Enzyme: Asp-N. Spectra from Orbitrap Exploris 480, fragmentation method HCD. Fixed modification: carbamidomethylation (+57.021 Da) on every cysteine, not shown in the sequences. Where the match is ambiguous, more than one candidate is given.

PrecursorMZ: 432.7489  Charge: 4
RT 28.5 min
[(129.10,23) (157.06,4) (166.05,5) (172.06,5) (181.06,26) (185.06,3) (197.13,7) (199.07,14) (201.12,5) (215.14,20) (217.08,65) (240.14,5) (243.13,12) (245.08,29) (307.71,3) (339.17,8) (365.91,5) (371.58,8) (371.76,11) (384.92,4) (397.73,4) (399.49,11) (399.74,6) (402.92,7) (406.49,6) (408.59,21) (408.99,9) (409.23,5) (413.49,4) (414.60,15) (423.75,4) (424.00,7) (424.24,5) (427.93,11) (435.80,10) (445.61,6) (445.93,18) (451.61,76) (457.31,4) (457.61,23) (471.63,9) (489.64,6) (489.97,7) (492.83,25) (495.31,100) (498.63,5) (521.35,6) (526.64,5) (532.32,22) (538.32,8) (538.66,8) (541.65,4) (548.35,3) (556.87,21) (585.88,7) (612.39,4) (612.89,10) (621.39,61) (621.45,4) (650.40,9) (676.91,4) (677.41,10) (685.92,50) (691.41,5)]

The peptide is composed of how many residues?
14 amino acid residues.

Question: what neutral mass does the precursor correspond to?
Mass (neutral) 1726.966 Da, computed as (m/z − 1.00728) × 4.

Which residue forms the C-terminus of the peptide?
Alanine, A.

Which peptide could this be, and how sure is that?
DELEEKNKKLRVRA
Estimated probability: 99%

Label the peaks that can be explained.
y5^2 307.71 | y6^2 371.76 | y7^2 435.80 | y8^2 492.83 | y9^2 556.87 | y9^3 371.58 | y10^2 621.39 | y10^3 414.60 | y11^2 685.92 | y11^3 457.61 | y12^3 495.31 | y13^3 538.32 | b2 245.08 | y9-17^2 548.35 | y10-18^2 612.39 | y10-17^2 612.89 | y11-18^2 676.91 | y11-17^2 677.41 | a2 217.08 | int(EL-28) 215.14 | int(EL) 243.13 | y13^3+i 538.66

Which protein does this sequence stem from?
Cell death specification protein 2 (LOC113503749, A0A7E5WLL8), residues 169 to 182.

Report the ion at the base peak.
m/z 495.31, ion y12^3, the last 12 residues (LEEKNKKLRVRA), charge 3+.